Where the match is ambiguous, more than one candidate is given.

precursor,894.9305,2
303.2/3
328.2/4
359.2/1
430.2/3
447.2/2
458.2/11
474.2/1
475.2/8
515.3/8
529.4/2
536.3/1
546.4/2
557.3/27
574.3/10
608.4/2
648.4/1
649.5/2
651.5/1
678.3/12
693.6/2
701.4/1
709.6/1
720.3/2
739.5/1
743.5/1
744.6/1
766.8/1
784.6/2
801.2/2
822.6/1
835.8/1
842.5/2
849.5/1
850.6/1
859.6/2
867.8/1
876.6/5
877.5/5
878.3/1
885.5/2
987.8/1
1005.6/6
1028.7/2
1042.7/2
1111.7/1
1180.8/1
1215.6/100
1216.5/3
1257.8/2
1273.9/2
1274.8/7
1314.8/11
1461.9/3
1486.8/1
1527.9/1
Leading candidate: [+57.0215]-AGAAFVPIDPDYPDQR
Est. probability: 65%
Fragment assignments:
* 1215.6 = y10
* 557.3 = b6-NH3
* 678.3 = y5
* 1314.8 = y11
* 458.2 = b5-NH3
* 574.3 = b6
* 475.2 = b5
* 515.3 = y4
* 1274.8 = b12
* 1005.6 = y8
* 328.2 = b4
* 1461.9 = y12
* 303.2 = y2
* 1216.5 = y10 M+1
* 608.4 = y10 2+
* 447.2 = a5

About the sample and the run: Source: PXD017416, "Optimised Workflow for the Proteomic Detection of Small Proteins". Sample source (organism): Bacillus subtilis subsp. subtilis str. 168. Conditions of this sample: strain: 168 trp+; material: cells; extract: trypsin digest; method: LTQ Orbitrap Elite, CID. The protease here was trypsin. Ion dissociation was performed by CID. Fragments were measured at unit resolution, so match them within 0.5 m/z.